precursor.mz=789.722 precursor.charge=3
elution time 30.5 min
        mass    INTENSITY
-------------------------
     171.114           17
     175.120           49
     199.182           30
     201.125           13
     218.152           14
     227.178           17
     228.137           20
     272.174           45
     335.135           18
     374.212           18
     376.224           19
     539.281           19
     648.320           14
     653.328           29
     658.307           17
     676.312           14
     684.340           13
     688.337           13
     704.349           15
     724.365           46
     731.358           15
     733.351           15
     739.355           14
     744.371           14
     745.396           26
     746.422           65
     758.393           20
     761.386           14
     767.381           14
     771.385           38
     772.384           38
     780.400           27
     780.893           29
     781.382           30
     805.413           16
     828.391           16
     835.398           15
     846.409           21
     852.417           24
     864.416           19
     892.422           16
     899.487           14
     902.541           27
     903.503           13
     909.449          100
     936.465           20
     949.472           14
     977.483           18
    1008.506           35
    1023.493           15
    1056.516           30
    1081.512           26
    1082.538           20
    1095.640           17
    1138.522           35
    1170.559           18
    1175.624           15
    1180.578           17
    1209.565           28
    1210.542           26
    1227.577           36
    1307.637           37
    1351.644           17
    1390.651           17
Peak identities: 218.152 -> y2 +AK, 376.224 -> y4 +SA, 539.281 -> y5 +Y, 653.328 -> y6 +N, 724.365 -> y7 +A, 852.417 -> y8 +Q, 909.449 -> y9 +G, 1056.516 -> y10 +F, 1170.559 -> y11 +N, 1227.577 -> y12 +G, 1390.651 -> y13 +Y, 227.178 -> b2 +II, 374.212 -> b3 +M(+15.99), 864.416 -> b9, 977.483 -> b10 +I, 201.125 -> y2-17, 835.398 -> y8-17, 892.422 -> y9-17, 1209.565 -> y12-18, 1210.542 -> y12-17, 846.409 -> b9-18, 199.182 -> a2, 335.135 -> int. YGN
Interpretation: IIM(+15.99)TSSASGIYGNFGQANYSAAK
How sure: very high, 99%
Next best: none
Chemical formula: C103H159N27O35S | Monoisotopic mass: 2366.1213 Da | Share of listed intensity explained: 39% | Backbone bonds with an ion: 14 of 22 | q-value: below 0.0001 | Organism: Homo sapiens | Observed mass: 2366.144 Da | Residues whose order the peaks leave open: T4-G9, S20-A21, A22-K23

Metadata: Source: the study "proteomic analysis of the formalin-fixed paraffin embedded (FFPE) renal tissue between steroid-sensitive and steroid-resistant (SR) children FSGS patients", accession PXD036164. The analysed material came from Homo sapiens. Conditions of this sample: material: kidney biopsy, formalin-fixed paraffin-embedded; clinical group: focal segmental glomerulosclerosis (children). Cleaved with trypsin. Instrument: Q Exactive HF; fragmentation: HCD.